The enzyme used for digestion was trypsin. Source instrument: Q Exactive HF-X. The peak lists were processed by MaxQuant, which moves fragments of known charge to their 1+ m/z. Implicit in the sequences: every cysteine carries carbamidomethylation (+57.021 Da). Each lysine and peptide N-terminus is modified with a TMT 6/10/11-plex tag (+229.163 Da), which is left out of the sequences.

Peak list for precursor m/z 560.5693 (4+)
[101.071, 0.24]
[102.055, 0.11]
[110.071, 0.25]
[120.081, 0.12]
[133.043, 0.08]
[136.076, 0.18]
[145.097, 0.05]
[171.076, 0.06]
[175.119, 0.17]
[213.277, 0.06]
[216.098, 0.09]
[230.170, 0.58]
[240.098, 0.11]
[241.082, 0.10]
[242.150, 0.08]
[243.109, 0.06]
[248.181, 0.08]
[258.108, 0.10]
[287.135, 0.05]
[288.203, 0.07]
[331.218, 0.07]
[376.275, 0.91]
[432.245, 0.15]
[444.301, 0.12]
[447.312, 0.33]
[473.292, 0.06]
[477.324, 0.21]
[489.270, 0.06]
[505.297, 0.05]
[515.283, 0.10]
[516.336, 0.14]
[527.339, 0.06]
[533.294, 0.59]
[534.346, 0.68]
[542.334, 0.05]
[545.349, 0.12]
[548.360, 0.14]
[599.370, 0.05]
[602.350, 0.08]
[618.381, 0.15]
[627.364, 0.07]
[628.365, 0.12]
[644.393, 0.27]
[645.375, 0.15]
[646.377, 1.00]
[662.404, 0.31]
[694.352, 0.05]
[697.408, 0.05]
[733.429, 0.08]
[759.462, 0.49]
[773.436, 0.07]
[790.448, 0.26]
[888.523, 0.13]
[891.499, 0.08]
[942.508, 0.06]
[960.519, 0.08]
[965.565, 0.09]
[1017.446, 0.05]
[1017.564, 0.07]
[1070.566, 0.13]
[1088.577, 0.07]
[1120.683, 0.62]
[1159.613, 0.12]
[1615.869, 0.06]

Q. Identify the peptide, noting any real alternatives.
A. TLTTSGTSQALSSLNTAK (99%)

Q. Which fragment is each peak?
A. 101.071 is imm(Q); 230.170 is cleaved tag; 287.135 is internal SQA; 331.218 is b1; 376.275 is y1; 444.301 is b2; 447.312 is y2; 527.339 is b3-H2O; 545.349 is b3; 548.360 is y3; 644.393 is y4-H2O; 645.375 is y4-NH3; 662.404 is y4; 733.429 is b5; 790.448 is b6; 891.499 is b7; 960.519 is b8-H2O; 1088.577 is b9-H2O; 1159.613 is b10-H2O

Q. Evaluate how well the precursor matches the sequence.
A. Calculated m/z: 560.5691; error: +0.4 ppm.

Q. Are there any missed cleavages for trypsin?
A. The peptide contains none.

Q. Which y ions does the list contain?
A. y1, y2, y3 and y4.